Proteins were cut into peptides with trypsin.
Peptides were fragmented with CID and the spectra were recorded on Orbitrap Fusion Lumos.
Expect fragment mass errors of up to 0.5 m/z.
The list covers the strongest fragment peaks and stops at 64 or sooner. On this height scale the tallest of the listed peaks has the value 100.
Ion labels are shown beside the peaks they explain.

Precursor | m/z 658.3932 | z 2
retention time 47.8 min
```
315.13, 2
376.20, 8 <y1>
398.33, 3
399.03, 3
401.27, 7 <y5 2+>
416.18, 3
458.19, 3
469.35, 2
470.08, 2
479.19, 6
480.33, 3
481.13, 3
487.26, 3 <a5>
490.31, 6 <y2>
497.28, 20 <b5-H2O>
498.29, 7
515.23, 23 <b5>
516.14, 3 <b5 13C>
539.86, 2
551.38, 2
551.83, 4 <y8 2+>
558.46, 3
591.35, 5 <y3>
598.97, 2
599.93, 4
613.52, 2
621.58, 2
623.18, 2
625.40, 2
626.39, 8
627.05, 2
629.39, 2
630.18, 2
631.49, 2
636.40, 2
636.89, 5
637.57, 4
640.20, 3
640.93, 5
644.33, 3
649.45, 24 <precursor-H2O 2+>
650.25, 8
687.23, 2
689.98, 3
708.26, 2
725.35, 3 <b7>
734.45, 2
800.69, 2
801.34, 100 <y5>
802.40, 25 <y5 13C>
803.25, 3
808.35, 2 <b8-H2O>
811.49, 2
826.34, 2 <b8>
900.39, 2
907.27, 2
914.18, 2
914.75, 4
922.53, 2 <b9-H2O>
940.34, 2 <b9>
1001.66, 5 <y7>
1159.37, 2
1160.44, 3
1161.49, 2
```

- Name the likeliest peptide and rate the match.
  1. VNTSLPITNK(tmt), near certain, 99%